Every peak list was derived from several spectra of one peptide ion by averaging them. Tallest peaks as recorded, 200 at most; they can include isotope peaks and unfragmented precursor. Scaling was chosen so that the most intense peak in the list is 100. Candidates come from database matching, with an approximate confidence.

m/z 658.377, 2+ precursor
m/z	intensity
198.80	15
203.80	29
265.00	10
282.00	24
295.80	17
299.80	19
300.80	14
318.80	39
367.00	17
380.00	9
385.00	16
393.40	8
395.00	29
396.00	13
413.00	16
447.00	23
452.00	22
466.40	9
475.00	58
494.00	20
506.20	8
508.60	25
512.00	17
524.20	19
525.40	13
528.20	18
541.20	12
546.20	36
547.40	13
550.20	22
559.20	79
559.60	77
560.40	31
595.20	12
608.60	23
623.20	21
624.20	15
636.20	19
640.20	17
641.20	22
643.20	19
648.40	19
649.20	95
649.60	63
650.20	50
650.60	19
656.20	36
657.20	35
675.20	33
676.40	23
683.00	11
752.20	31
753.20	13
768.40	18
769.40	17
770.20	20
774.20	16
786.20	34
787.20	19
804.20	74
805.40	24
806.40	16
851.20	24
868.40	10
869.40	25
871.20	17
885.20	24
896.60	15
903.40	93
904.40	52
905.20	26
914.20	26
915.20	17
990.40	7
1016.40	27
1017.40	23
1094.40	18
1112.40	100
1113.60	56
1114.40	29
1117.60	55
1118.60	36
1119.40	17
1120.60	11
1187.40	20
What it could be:
1. VVTIVEEVKDGK	99%
Modifications: none; Monoisotopic mass: 1314.7395 Da; Share of listed intensity explained: 49%; Order not shown by the fragments: G11-K12
Assigned peaks:
* 1112.40 = b10
* 649.20 = p-H2O 2+
* 903.40 = y8
* 559.20 = y10 2+
* 804.20 = y7
* 1113.60 = b10 M+1
* 1117.60 = y10
* 904.40 = y8 M+1
* 318.80 = y3
* 1118.60 = y10 M+1
* 546.20 = y5
* 675.20 = y6
* 752.20 = b7-H2O
* 203.80 = y2
* 395.00 = b4-H2O
* 1016.40 = y9
* 869.40 = b8
* 508.60 = y9 2+
* 282.00 = b3-H2O
* 447.00 = y4
* 641.20 = b6
* 623.20 = b6-H2O
* 770.20 = b7
* 528.20 = y5-H2O
* 1094.40 = b10-H2O
* 512.00 = b5
* 413.00 = b4
* 198.80 = b2
* 753.20 = b7-H2O M+1
* 393.40 = y7-H2O 2+

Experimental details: In terms of species, the sample is from Danio rerio. Fragmentation used: CID. Expect fragment mass errors of up to 0.5 m/z.